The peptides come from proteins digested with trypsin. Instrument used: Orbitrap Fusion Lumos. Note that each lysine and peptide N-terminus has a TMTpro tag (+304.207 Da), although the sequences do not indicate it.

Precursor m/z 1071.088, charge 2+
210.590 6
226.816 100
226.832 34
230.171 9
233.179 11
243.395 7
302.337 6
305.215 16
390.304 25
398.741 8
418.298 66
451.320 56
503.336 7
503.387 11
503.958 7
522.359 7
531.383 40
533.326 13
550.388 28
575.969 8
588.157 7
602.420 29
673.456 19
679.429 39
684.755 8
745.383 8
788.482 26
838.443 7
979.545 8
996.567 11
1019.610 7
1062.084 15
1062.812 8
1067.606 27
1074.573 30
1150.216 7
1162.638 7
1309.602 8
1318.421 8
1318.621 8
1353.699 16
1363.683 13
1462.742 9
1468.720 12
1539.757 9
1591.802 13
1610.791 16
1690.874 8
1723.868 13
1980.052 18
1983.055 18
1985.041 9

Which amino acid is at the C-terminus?
The residue is lysine (K).

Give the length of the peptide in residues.
14 residues.

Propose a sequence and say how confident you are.
IIAADNGDAW[Dioxidation]VEVK (confidence 0.90)

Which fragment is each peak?
b(1): 418.298
y(1): 451.320
b(2): 531.383
y(3): 679.429
b(8): 1074.573
b(3): 602.420
y(2): 550.388
y(6): 1067.606
b(5): 788.482
a(1): 390.304
b(4): 673.456
y(9): 1353.699
cleaved tag: 305.215
y(12): 1610.791
parent-H2O²⁺: 1062.084
b(10): 1363.683
b(12): 1591.802
y(13): 1723.868
y(10): 1468.720
y(5): 996.567
a(2): 503.387
b(11): 1462.742
y(11): 1539.757
y(5)-NH3: 979.545

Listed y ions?
y1, y2, y3, y5, y6, y9, y10, y11, y12 and y13.

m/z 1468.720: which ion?
The peak at m/z 1468.720 is the ion y(10), which here means the last 10 residues (DNGDAWVEVK), charge 1+.

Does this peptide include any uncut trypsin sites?
Zero.